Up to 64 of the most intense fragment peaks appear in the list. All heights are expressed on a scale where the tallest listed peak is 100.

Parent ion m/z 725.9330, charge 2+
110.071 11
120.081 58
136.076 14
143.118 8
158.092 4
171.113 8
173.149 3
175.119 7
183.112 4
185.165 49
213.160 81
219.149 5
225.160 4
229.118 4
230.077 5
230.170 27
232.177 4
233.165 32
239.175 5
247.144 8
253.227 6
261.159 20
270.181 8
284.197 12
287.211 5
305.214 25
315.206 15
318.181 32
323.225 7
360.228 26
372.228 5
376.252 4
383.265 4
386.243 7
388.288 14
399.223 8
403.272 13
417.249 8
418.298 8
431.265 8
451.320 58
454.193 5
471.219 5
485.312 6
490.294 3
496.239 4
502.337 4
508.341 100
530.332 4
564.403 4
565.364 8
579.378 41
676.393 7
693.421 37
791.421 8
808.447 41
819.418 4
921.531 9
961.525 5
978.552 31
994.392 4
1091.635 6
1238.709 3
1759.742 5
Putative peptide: LVFLGLDNAGK(+304.21)
Confidence: 99%
Not ruled out: n/a
Backbone bonds with an ion: 9 of 10
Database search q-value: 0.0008
Neutral mass: 1449.851 Da
Fragment matches: y1 = 451.320, y2 = 508.341, y3 = 579.378, y4 = 693.421, y5 = 808.447, y6 = 921.531, y7 = 978.552, y8 = 1091.635, y9 = 1238.709, b2 = 213.160, b3 = 360.228, b5 = 530.332, y4-NH3 = 676.393, y5-NH3 = 791.421, y7-NH3 = 961.525, a2 = 185.165, a5 = 502.337, int LG-CO = 143.118, int LG = 171.113, int VF-CO = 219.149, int LD = 229.118, int DN = 230.077, int FL-CO = 233.165, int VF = 247.144, int FL = 261.159, int LGL = 284.197, int FLG = 318.181, int LGLD = 399.223, int VFLG = 417.249, int FLGL = 431.265, F immonium = 120.081, intact tag = 305.214

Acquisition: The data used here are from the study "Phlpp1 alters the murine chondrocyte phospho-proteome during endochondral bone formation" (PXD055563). Source organism: Mus musculus. Recorded for this sample: material: chondrocytes; extract: total protein (unenriched); fraction: 04. The proteins were cleaved with trypsin. What were the spectra measured on? Orbitrap Fusion Lumos.